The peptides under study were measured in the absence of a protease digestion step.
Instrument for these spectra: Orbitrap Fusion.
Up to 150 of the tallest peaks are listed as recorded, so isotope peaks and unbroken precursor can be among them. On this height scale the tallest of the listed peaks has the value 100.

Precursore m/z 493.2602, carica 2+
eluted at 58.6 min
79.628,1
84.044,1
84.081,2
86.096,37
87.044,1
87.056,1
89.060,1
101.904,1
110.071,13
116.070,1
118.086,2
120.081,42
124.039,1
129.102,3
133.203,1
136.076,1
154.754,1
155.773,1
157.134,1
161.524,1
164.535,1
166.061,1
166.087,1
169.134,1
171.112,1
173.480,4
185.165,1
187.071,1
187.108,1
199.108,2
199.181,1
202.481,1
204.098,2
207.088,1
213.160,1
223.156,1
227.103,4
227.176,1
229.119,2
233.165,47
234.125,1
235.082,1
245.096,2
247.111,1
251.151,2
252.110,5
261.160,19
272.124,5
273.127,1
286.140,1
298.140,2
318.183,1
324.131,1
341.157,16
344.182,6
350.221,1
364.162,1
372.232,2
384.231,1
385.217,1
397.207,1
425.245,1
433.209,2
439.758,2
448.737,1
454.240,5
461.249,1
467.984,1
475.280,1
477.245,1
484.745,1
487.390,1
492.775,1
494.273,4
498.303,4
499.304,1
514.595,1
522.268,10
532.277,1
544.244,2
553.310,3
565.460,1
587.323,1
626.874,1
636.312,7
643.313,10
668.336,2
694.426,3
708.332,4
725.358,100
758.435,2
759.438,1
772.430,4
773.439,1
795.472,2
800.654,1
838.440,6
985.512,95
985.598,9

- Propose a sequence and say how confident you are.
    FIGDVIHNA (99%)

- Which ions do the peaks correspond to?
  86.10 immonium L/I, 87.06 immonium N, 110.07 immonium H, 120.08 immonium F, 171.11 IG internal, 185.17 VI-CO internal, 187.07 y2-NH3+, 204.10 y2+, 213.16 VI internal, 223.16 IH-CO internal, 233.17 a2+, 251.15 IH internal, 252.11 HN internal, 261.16 b2+, 272.12 GDV internal, 273.13 GDV internal isotope, 286.14 IGD internal, 318.18 b3+, 324.13 y3-NH3+, 341.16 y3+, 350.22 VIH internal, 433.21 b4+, 448.74 b8++, 454.24 y4+, 484.75 prec-NH3++, 532.28 b5+, 553.31 y5+, 668.34 y6+, 708.33 y7-NH3+, 725.36 y7+, 838.44 y8+, 985.51 prec+

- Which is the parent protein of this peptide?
  N-acetyllactosaminide beta-1,3-N-acetylglucosaminyltransferase 2 (B3GNT2, Q9NY97), residues 271 to 279.

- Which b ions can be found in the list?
  b2, b3, b4, b5 and b8.

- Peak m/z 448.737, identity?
  m/z 448.737 represents b8++, namely the first 8 residues (FIGDVIHN), charge 2+.